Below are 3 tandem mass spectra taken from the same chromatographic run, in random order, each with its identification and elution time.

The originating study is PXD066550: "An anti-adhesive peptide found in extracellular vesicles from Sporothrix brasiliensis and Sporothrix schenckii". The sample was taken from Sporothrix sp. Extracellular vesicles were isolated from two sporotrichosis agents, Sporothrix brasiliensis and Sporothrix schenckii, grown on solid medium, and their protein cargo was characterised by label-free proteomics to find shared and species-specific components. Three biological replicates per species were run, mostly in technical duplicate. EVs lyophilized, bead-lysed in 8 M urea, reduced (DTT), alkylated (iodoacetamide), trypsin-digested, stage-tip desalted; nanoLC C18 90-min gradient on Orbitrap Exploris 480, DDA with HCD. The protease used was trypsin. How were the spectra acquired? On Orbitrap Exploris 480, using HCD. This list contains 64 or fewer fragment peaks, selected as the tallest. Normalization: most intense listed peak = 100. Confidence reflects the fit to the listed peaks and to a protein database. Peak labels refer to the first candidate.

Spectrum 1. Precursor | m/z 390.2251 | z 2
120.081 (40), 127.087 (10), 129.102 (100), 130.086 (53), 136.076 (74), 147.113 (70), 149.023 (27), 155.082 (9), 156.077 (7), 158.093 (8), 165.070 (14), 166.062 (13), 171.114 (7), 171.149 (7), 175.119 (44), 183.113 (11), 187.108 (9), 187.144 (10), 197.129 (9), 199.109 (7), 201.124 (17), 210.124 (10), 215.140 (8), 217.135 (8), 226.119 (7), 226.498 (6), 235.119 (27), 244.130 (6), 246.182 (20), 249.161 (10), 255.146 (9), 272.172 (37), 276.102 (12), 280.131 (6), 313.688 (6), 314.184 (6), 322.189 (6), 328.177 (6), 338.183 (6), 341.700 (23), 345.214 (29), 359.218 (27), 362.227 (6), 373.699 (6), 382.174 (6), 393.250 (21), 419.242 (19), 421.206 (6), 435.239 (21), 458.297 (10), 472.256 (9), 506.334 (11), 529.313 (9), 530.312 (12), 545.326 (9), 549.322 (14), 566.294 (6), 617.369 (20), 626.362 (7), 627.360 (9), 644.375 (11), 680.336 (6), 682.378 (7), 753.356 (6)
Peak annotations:
129.10 → y1-H2O
130.09 → y1-NH3
147.11 → y1
235.12 → b2
338.18 → internal HSI
341.70 → y6++
345.21 → y3
435.24 → b4
458.30 → y4
545.33 → y5
682.38 → y6
Best candidate: PHSIPTK
Probability correct: 95%
Could also be: -
tR = 30.4 min

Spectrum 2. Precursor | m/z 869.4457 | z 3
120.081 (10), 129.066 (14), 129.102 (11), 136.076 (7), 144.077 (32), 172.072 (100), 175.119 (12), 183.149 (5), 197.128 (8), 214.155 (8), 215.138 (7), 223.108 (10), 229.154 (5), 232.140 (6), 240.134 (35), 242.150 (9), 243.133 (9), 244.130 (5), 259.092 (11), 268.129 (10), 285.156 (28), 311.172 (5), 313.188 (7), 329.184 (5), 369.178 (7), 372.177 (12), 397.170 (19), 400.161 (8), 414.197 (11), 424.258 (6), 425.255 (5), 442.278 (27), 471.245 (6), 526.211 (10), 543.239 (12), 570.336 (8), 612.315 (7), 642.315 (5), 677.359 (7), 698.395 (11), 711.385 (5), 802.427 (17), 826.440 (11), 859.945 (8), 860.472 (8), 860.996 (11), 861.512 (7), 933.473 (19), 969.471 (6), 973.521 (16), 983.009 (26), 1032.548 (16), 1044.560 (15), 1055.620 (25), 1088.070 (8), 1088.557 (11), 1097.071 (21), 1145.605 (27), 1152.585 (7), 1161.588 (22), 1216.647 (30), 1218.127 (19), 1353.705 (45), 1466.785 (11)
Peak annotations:
120.08 → Imm-F
144.08 → a1
172.07 → b1
175.12 → y1
215.14 → internal LE-CO
232.14 → y2
243.13 → internal LE
244.13 → internal ATA
259.09 → internal EE
268.13 → b2-NH3
285.16 → b2
372.18 → internal LEE
397.17 → b3-NH3
400.16 → internal FDH
414.20 → b3
425.26 → y4-NH3
442.28 → y4
471.25 → internal LEEV
526.21 → b4-NH3
543.24 → b4
570.34 → y5
642.32 → b5
677.36 → y12++
698.40 → y6
802.43 → y14++
859.95 → y15++
933.47 → y16++
973.52 → y8
983.01 → y17++
1032.55 → y18++
1044.56 → y9
1088.56 → y19-NH3++
1097.07 → y19++
1145.61 → y10
1152.59 → y20-H2O++
1161.59 → y20++
1216.65 → y11
1218.13 → y21++
1353.71 → y12
1466.79 → y13
Best candidate: (+43.01)-QLEEVVFDHLHATAFQQQPLGR
Probability correct: 85%
Could also be: something unlisted, probability 15%
tR = 92.9 min

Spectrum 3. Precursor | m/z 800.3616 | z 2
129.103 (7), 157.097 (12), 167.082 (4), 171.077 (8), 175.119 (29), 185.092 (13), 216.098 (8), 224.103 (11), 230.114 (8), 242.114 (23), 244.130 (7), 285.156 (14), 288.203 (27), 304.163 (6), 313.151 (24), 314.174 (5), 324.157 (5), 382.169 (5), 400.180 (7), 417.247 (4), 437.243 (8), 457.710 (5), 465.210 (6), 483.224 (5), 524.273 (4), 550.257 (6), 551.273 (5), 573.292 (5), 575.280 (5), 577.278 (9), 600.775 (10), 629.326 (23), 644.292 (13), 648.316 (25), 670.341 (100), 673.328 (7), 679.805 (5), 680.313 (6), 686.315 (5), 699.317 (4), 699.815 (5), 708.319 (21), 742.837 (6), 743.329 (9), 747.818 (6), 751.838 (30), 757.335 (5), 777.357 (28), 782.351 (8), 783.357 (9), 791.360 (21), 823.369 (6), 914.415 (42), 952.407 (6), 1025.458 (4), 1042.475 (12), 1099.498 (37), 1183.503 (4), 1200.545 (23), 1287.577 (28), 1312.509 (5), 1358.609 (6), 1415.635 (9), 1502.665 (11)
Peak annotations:
157.10 → a2
167.08 → b2-H2O
175.12 → y1
185.09 → b2
216.10 → internal SGA
224.10 → b3-H2O
242.11 → b3
285.16 → a4
288.20 → y2
313.15 → b4
382.17 → b5-H2O
400.18 → b5
417.25 → y3
457.71 → y7++
483.22 → b6-H2O
550.26 → y9++
577.28 → y4
600.78 → y10++
644.29 → y11++
648.32 → y5
679.81 → y12++
680.31 → y12++ 13C
686.32 → b8
699.32 → y13-H2O++
699.82 → y13-NH3++
708.32 → y13++
742.84 → y14-H2O++
743.33 → y14-NH3++
751.84 → y14++
777.36 → y6
791.36 → precursor-H2O++
823.37 → b9
914.42 → y7
952.41 → b10
1025.46 → y8-NH3
1042.48 → y8
1099.50 → y9
1200.55 → y10
1287.58 → y11
1312.51 → b13
1358.61 → y12
1415.64 → y13
1502.67 → y14
Best candidate: PSGASTGQHEAC(+57.02)ELR
Probability correct: 99%
Could also be: -
tR = 41.0 min